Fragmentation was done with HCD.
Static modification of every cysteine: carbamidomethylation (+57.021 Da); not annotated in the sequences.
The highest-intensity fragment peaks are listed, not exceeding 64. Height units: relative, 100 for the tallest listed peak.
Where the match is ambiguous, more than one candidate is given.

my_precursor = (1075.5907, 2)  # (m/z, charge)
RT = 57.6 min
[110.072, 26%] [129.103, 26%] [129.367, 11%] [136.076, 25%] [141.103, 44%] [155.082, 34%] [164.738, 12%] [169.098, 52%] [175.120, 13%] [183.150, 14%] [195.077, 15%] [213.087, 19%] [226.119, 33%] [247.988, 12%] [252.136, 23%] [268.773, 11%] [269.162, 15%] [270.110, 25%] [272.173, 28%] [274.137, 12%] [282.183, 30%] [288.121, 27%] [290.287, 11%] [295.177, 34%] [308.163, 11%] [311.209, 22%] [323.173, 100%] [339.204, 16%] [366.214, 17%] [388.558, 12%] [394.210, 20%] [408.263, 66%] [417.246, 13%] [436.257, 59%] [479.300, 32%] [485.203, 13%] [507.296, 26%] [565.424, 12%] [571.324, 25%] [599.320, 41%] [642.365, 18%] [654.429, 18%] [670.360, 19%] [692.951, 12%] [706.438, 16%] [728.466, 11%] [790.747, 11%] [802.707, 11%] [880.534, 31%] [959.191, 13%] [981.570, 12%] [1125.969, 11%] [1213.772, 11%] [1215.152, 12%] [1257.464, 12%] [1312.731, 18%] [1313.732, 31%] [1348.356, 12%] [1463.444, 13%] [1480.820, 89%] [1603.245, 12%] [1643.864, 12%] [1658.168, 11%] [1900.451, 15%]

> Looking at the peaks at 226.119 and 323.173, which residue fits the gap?
The gap equals 97.054 and corresponds to proline (P), which has a residue mass of 97.053.

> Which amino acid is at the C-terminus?
Residue: arginine (R).

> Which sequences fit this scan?
APGPALYPAPAYTPELGLVPR
Match confidence: 0.99
Alternative assignments: n/a

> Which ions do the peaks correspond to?
175.120: y1; 272.173: y2; 654.429: y6; 880.534: y8; 981.570: y9; 1312.731: y12; 1480.820: y14; 169.098: b2; 226.119: b3; 323.173: b4; 394.210: b5; 507.296: b6; 670.360: b7; 141.103: a2; 295.177: a4; 366.214: a5; 479.300: a6; 642.365: a7; 252.136: int(PGP); 282.183: int(PAL); 339.204: int(GPAL); 436.257: int(PGPAL); 599.320: int(PGPALY); 136.076: Imm-Y

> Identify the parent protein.
Tyrosine-protein phosphatase non-receptor type 23 (PTPN23, Q9H3S7), residues 816 to 836.

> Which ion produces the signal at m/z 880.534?
m/z 880.534, ion y8, the last 8 residues (PELGLVPR), charge 1+.